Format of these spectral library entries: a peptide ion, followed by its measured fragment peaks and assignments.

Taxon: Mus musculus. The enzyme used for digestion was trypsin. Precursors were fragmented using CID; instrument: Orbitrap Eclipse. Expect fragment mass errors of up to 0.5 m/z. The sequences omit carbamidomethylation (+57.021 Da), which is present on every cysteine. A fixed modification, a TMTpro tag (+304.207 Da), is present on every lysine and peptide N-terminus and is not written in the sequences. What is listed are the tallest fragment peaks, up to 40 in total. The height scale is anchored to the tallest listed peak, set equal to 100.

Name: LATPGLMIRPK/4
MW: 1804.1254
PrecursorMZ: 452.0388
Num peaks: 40
272.61 3
295.73 6
296.36 1
305.28 1
317.09 1
321.23 7
335.34 5
352.67 1
363.93 1
380.38 1
406.09 100 y8^3
407.45 3
409.39 8 y4^2
414.61 1
415.29 2
418.37 2 b1
420.19 4
424.35 8
429.08 6
429.87 1
435.47 4
436.58 3
439.61 3
440.28 2
441.26 11
443.24 7
468.35 1
475.00 18 y5^2
489.33 9 b2
494.68 2
495.11 1
531.34 3
532.03 2
546.38 1
559.96 21 y7^2
572.31 2
590.54 29 b3
592.17 1
608.67 36 y8^2
744.50 2 b5
Conf.: high, 99%

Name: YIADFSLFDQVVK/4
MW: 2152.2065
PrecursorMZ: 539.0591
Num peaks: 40
275.65 24 y2^2
326.74 12 b3^2
391.24 7
451.35 100 y1
452.28 6 y1 13C
458.01 23 b5^2
468.30 9 b1
487.38 7
492.51 24 b6-18^2
501.38 34 b6^2
502.28 15
520.32 50 y6^2
521.00 26
525.98 8
529.78 9
548.96 32 b7-18^2
550.46 47 y2
551.38 12 y2 13C
557.97 20 b7^2
562.27 6
568.51 40
576.95 25 y7^2
581.28 15 b2
582.47 6 b2 13C
589.47 15
620.51 39 y8^2
631.25 12 b8^2
631.83 8
652.31 11 b3
690.31 8
744.23 10
751.37 8 y10^2
752.94 19 b10^2
753.59 12
767.49 35 b4
793.49 8 b11-18^2
802.57 87 b11^2
914.80 8
983.58 10 b6-18
1114.54 6 b7
Conf.: high, 99%